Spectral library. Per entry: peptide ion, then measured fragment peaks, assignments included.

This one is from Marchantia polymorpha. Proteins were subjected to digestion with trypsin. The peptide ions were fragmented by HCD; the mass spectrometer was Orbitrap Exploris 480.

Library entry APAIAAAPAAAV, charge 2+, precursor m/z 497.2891
120.08=70 / 129.05=325 / 129.10=50 / 131.07=875 / 133.09=54 / 136.08=52 / 141.10=121 <a2> / 143.07=84 / 143.08=145 / 143.12=132 /
145.09=80 / 147.10=198 / 149.08=795 / 160.08=66 / 161.12=85 / 163.10=123 / 167.09=133 / 169.09=54 / 169.10=378 <b2> / 175.12=43 /
186.12=79 / 187.10=108 / 189.12=568 <y2> / 205.11=253 / 223.12=239 / 237.13=68 / 240.13=411 <b3> / 241.13=113 / 254.19=51 / 261.13=46 /
279.14=105 / 282.18=174 <PAI internal> / 283.18=56 / 285.15=83 / 297.15=112 / 311.17=337 <AAAP internal> / 315.16=43 / 325.22=77 <a4> / 327.20=49 <AIAA internal> / 332.19=397 /
353.22=271 <b4> / 379.23=55 / 382.21=340 / 396.26=88 <a5> / 424.25=323 <b5> / 428.25=45 <y5> / 450.27=158 / 453.24=286 / 467.30=177 <a6> / 479.26=83 /
495.25=67 / 495.29=579 <b6> / 521.31=157 / 524.28=91 / 538.33=99 <a7> / 550.30=48 / 566.33=999 <b7> / 592.34=98 / 663.38=176 <b8> / 734.42=564 <b9> /
768.35=53 / 805.46=150 <b10> / 861.48=50 / 970.48=63
Chance of being right: 0.98

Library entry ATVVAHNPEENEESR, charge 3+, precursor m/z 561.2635
127.09=127 / 129.10=42 / 145.10=428 <a2> / 155.08=88 <b2-H2O> / 166.06=40 / 171.15=121 <VV-CO internal> / 173.09=313 <b2> / 173.13=232 <TV-CO internal> / 175.12=137 <y1> / 181.11=91 <AH-CO internal> /
183.11=34 <TV-H2O internal> / 192.08=35 / 199.11=51 / 199.14=63 <VV internal> / 201.12=83 <TV internal> / 207.09=32 / 209.10=260 <AH internal> / 209.13=37 / 224.11=45 / 252.11=314 <y4-NH3 2+> /
254.15=192 <b3-H2O> / 262.15=196 <y2> / 306.12=29 / 308.17=187 <VAH internal> / 317.21=31 / 323.15=150 <AHN internal> / 351.14=48 / 379.24=61 / 391.19=96 <y3> / 394.22=52 /
407.24=55 <VVAH internal> / 422.21=135 <VAHN internal> / 450.21=33 / 476.26=37 / 520.24=89 <y4> / 521.28=85 / 535.21=32 / 612.75=33 / 617.25=41 <y5-NH3> / 620.76=207 <y10 2+> /
626.24=30 / 634.28=169 <y5> / 638.76=31 / 656.28=57 <y11 2+> / 661.77=63 / 693.37=79 <b7> / 697.30=43 <y12-NH3 2+> / 705.82=88 <y12 2+> / 745.31=72 <y6-H2O> / 746.30=51 <y6-NH3> /
755.35=78 <y13 2+> / 763.32=251 <y6> / 797.87=31 / 874.35=74 <y7-H2O> / 875.34=43 <y7-NH3> / 892.36=71 <y7> / 971.40=39 <y8-H2O> / 972.40=104 <y8-NH3> / 989.41=999 <y8> / 1086.44=58 <y9-NH3> /
1103.46=408 <y9> / 1200.22=32 / 1240.52=51 <y10> / 1311.56=53 <y11>
Chance of being right: 0.99